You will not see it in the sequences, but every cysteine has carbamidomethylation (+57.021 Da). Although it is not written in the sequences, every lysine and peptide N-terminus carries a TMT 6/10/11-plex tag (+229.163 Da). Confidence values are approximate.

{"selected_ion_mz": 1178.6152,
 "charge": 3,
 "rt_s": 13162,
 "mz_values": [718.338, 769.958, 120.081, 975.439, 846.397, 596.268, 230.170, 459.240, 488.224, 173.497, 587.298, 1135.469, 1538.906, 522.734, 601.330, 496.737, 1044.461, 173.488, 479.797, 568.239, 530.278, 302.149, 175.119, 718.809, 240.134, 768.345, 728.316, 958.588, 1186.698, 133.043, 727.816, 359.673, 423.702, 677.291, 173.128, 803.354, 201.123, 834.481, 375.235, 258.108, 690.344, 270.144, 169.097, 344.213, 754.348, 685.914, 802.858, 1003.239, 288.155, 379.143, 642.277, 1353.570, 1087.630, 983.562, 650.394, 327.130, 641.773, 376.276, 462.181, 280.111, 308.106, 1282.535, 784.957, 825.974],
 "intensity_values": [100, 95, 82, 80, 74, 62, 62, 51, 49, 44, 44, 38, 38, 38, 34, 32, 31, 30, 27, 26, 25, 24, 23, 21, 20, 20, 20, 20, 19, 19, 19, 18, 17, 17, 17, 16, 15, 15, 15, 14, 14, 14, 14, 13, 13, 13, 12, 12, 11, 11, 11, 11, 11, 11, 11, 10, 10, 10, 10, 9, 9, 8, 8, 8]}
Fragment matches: y1 175.119, y3 375.235, y5 601.330, y6 958.588, y6^2 479.797, y7 1087.630, y8 1186.698, y9^2 650.394, y10^2 685.914, y12 1538.906, y12^2 769.958, y13^2 834.481, b1 344.213, b2 459.240, b3 530.278, b4 587.298, b5 718.338, b6 846.397, b7 975.439, b8 1135.469, b9 1282.535, b10 1353.570, a5 690.344, int(PA) 169.097, int(TV-CO) 173.128, int(TV) 201.123, int(PAA) 240.134, int(QE) 258.108, int(TVS-H2O) 270.144, int(CF-CO) 280.111, int(TVS) 288.155, int(CF) 308.106, int(CFA) 379.143, immonium F 120.081, immonium C(cam) 133.043, whole tag 230.170
Proposed sequence: NDAGMQECFATVSILEPAAIVEKPESIR, almost certain
Modified residues: only the fixed ones; Formula: C148[13C]8H255N37[15N]2O49S2; Error: -2.1 ppm; Share of listed intensity explained: 64%; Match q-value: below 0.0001; Protein match: Titin (A0A480SN35); Species: Sus scrofa; Residues whose order the peaks leave open: T11-L15, P17-A18, P24-E25, S26-I27

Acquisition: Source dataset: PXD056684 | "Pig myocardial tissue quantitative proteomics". Organism(s): Sus scrofa domesticus. Enzyme: trypsin. The instrument in this experiment was Orbitrap Fusion; ions were fragmented by HCD.